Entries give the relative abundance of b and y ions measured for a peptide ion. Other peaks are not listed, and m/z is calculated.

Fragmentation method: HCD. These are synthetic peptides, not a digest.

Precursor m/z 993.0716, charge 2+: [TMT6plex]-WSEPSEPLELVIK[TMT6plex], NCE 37
376.276	98	y1
416.250	61	b1
489.360	71	y2
503.282	47	b2
588.428	36	y3
632.324	100	b3
701.512	26	y4
729.377	6	b4
816.409	12	b5
830.555	11	y5
943.639	3	y6
945.452	53	b6
1040.692	36	y7
1042.504	3	b7
1155.588	7	b8
1169.734	3	y8
1284.631	17	b9
1353.819	25	y10
1397.715	11	b10
1482.862	2	y11
1496.783	9	b11
1569.894	6	y12
1609.867	4	b12

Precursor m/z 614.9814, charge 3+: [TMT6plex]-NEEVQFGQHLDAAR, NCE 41
175.119	21	y1
246.156	3	y2
317.193	44	y3
341.685	10	y6++
344.213	11	b1
432.220	22	y4
434.225	1	y8++
473.256	36	b2
507.759	1	y9++
545.304	29	y5
602.298	100	b3
682.363	20	y6
701.367	38	b4
763.875	1	b11++
810.422	4	y7
829.425	29	b5
867.443	16	y8
976.494	4	b6
1014.512	11	y9
1033.515	6	b7
1142.570	3	y10
1161.574	3	b8
1241.639	1	y11

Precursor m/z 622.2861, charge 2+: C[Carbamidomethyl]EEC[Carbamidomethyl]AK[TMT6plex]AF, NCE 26
166.086	5	y1
237.123	8	y2
290.081	85	b2
419.123	57	b3
477.749	6	y6++
504.228	100	b6++
539.747	67	b7++
579.154	15	b4
594.381	56	y3
650.191	10	b5
665.418	47	y4
825.449	56	y5
954.492	59	y6
1007.449	3	b6